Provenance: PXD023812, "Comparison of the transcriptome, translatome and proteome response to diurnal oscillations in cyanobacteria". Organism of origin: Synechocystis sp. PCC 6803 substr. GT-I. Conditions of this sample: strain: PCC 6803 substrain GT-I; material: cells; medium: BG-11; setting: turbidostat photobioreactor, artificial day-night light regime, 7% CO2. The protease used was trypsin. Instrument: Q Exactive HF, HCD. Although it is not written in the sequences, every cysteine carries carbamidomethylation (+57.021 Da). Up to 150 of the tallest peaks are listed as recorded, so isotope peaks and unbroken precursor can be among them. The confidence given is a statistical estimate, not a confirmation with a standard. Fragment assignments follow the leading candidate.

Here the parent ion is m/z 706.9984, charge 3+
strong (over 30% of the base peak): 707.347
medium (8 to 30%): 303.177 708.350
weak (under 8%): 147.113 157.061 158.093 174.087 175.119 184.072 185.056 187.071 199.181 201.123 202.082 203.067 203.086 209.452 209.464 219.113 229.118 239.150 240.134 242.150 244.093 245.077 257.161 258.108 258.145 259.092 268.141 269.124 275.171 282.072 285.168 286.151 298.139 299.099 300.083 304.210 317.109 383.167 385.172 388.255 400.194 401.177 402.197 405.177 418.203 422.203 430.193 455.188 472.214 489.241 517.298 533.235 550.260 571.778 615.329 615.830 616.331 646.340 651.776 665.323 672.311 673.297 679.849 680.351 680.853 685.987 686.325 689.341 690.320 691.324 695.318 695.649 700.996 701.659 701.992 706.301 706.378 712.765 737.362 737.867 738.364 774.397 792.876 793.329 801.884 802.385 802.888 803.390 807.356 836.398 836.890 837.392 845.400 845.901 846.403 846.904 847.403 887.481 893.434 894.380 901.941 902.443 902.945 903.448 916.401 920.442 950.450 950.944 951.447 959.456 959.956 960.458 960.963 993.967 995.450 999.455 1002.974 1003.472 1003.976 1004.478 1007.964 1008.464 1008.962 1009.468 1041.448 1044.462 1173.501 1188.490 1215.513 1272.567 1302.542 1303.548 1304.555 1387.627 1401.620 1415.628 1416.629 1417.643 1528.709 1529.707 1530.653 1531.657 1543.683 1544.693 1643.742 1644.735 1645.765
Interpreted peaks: 147.113 y1 +K, 275.171 y2 +Q, 388.255 y3 +I, 517.298 y4 +E, 646.340 y5 +E, 774.397 y6 +Q, 887.481 y7 +L, 615.329 y10++ +ARD, 679.849 y11++ +E, 737.362 y12++ +D, 801.884 y13++ +E, 845.400 y14++ +S, 901.941 y15++ +I, 959.456 y16++ +D, 1002.974 y17++ +S, 202.082 b2 +NS, 317.109 b3 +D, 430.193 b4 +I, 673.297 b12++, 257.161 y2-H2O, 258.145 y2-NH3, 792.876 y13-H2O++, 836.398 y14-H2O++, 836.890 y14-NH3++, 893.434 y15-NH3++, 950.450 y16-H2O++, 950.944 y16-NH3++, 993.967 y17-H2O++, 184.072 b2-H2O, 185.056 b2-NH3, 299.099 b3-H2O, 300.083 b3-NH3, 793.329 b14-NH3++, 174.087 a2, 402.197 a4, 700.996 precursor-H2O+++, 201.123 IS internal, 203.067 SD internal, 229.118 DI internal, 242.150 LQ internal, 245.077 ED internal, 258.108 QE internal, 259.092 EE internal, 472.214 DEAR internal, 203.086 b2 iso1, 615.830 y10++ iso1, 616.331 y10++ iso2, 680.351 y11++ iso1, 680.853 y11++ iso2, 737.867 y12++ iso1, 738.364 y12++ iso2, 802.385 y13++ iso1, 802.888 y13++ iso2, 803.390 y13++ iso3, 837.392 y14-NH3++ iso1, 845.901 y14++ iso1, 846.403 y14++ iso2, 846.904 y14++ iso3, 902.443 y15++ iso1, 902.945 y15++ iso2, 903.448 y15++ iso3, 951.447 y16-NH3++ iso1, 959.956 y16++ iso1, 960.458 y16++ iso2, 960.963 y16++ iso3, 1003.472 y17++ iso1, 1003.976 y17++ iso2, 1004.478 y17++ iso3
Possible peptides:
1. NSDISEDEARDLQEEIQK: secure
Modifications: none
Precursor error: +1.0 ppm
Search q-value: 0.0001
Source protein: Ribosome-recycling factor (frr, P74456)
Position in protein: 142-159
Organism: Synechocystis sp.